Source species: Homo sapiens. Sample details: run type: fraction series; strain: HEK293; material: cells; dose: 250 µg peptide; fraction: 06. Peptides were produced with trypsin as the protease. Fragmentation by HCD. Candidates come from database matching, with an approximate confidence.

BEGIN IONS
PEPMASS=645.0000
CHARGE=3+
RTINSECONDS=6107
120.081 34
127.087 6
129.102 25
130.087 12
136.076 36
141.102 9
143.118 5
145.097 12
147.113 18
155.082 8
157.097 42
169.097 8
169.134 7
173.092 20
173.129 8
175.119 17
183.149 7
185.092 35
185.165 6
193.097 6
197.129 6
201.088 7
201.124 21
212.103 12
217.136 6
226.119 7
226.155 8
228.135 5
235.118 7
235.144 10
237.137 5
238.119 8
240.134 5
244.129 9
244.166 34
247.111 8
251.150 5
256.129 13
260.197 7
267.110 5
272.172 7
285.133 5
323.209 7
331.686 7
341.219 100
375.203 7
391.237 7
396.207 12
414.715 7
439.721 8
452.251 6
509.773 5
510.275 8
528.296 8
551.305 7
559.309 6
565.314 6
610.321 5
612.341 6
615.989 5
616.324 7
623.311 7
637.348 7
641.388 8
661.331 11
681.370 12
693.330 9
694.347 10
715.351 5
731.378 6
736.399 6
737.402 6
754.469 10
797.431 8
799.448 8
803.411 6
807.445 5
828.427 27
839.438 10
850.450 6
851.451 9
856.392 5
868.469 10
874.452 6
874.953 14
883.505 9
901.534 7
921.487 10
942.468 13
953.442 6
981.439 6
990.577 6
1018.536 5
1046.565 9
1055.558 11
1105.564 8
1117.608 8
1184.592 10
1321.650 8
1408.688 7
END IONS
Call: SPAGSIVHELNPN[Deamidated]FQPPK (0.70) or SPAGSIVHELNPNFQ[Deamidated]PPK (0.25)
The fragments leave the site open.
Protein match: Asparagine--tRNA ligase, cytoplasmic (NARS1, O43776)
Position in protein: 368-385
Observed mass: 1931.978 Da
Peak identities, assuming the first:
120.081	imm. F
129.102	y_1-H2O
130.087	y_1-NH3
141.102	int(PA-CO)
147.113	y_1
157.097	a_2
169.097	int(PA)
173.129	int(SI-CO)
185.092	b_2
201.124	int(SI)
212.103	int(NP)
226.119	int(QP)
226.155	y_2-H2O
228.135	a_3
235.144	y_4 2+
237.137	int(VH)
238.119	b_3-H2O
244.166	y_2
256.129	b_3
267.110	int(HE)
323.209	y_3-H2O
341.219	y_3
375.203	b_8 2+
414.715	y_7 2+
439.721	b_9 2+
452.251	y_4-NH3
612.341	b_7
615.989	y_17 3+
616.324	y_17 3+ iso1
661.331	y_11 2+
731.378	y_6
828.427	y_7
839.438	y_15 2+
874.953	y_16 2+
942.468	y_8
1055.558	y_9
1105.564	b_11
1184.592	y_10
1321.650	y_11